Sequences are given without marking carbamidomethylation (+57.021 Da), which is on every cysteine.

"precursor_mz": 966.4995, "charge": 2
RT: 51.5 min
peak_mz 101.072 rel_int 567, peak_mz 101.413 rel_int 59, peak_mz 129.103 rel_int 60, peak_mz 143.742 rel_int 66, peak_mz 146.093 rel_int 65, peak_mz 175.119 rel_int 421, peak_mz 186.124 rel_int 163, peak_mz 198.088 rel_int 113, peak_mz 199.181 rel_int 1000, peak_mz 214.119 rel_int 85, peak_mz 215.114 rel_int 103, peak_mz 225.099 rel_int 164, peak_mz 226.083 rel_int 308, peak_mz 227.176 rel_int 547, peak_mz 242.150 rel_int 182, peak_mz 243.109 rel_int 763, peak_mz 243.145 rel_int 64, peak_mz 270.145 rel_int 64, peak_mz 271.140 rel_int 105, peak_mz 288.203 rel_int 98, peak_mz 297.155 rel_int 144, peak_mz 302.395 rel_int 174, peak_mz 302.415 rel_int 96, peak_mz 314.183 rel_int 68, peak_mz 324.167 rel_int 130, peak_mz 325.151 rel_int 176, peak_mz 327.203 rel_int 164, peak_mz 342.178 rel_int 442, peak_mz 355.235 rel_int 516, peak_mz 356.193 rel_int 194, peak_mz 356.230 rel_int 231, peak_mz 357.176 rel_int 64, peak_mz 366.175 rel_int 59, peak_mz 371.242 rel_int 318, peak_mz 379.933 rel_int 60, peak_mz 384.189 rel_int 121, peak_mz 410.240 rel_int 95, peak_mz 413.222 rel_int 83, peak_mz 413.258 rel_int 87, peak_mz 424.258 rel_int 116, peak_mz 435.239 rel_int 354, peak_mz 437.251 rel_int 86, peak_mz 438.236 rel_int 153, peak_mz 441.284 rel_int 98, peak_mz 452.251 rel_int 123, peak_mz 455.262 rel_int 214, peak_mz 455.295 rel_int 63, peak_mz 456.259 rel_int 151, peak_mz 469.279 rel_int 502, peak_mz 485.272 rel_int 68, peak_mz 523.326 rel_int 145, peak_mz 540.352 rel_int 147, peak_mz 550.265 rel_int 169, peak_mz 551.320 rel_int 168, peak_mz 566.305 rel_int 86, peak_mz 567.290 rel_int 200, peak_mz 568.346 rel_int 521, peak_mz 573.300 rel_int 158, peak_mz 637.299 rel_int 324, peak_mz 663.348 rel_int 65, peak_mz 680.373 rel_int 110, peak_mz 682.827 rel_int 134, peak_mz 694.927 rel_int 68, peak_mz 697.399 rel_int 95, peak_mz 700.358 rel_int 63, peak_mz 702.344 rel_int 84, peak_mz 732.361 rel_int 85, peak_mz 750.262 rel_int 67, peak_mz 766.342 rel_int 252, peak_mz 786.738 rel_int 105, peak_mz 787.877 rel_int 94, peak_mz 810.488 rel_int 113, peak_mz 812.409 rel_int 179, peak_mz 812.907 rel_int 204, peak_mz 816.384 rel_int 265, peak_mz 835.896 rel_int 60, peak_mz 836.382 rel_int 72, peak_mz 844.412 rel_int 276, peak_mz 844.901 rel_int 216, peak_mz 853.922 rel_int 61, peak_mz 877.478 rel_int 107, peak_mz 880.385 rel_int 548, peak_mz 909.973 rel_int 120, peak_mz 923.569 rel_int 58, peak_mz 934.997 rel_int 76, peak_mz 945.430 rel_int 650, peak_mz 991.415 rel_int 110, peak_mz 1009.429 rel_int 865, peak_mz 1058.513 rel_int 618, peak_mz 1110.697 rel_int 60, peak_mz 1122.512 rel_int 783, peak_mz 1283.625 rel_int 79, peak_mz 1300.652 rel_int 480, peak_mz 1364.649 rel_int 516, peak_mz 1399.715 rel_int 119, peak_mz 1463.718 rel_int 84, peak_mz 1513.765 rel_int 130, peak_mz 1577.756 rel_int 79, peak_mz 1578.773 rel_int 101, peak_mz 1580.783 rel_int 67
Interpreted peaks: 175.119 = y1 | 288.203 = y2 | 435.239 = y3 | 550.265 = y4 | 637.299 = y5 | 766.342 = y6 | 880.385 = y7 | 1009.429 = y8 | 1122.512 = y9 | 1364.649 = y10 | 682.827 = y10++ | 1463.718 = y11 | 732.361 = y11++ | 1577.756 = y12 | 227.176 = b2 | 355.235 = b3 | 469.279 = b4 | 568.346 = b5 | 810.488 = b6 | 923.569 = b7 | 371.242 = y3-CH4SO | 573.300 = y5-CH4SO | 702.344 = y6-CH4SO | 816.384 = y7-CH4SO | 945.430 = y8-CH4SO | 991.415 = y8-H2O | 1058.513 = y9-CH4SO | 1300.652 = y10-CH4SO | 1399.715 = y11-CH4SO | 1513.765 = y12-CH4SO | 844.412 = y13-H2O++ | 844.901 = y13-NH3++ | 452.251 = b4-NH3 | 551.320 = b5-NH3 | 199.181 = a2 | 441.284 = a4 | 540.352 = a5 | 186.124 = int. NV-CO | 214.119 = int. NV | 215.114 = int. QN-CO | 242.150 = int. IQ | 243.109 = int. QN | 342.178 = int. QNV | 356.193 = int. IQN | 356.230 = int. K[+114.0429]I | 357.176 = int. IEN | 455.262 = int. IQNV | 455.295 = int. VK[+114.0429]I | 456.259 = int. NVK[+114.0429] | 485.272 = int. K[+114.0429]IE | 101.072 = imm Q | 1578.773 = y12 M+1
Suggested sequence: LIQNVK[+114.0429]IENESDM[+15.9949]IR
Probability: 99%
Also possible: none found
Modifications: a diglycine remnant of ubiquitin on K6 and oxidation on M13; Chemical formula: C80H138N24O29S; Monoisotopic mass: 1930.9782 Da; Precursor mass error: +3.2 ppm; Bond coverage: 13 of 14; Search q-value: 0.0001; Taxon: Homo sapiens; Measured neutral mass: 1930.984 Da; Residues the ladder does not order: none

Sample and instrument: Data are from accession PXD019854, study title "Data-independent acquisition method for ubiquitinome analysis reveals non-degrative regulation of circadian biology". Biological source: Homo sapiens. Sample conditions: strain: U2OS; material: cells; treatment: MG132 (proteasome inhibitor); dose: 10 µM; time: 4 h; medium: DMEM with 10% fetal bovine serum; extract: diGly (K-ε-GG) antibody enrichment; fraction: pool P2. Proteolysis: trypsin. These are HCD spectra acquired on Q Exactive.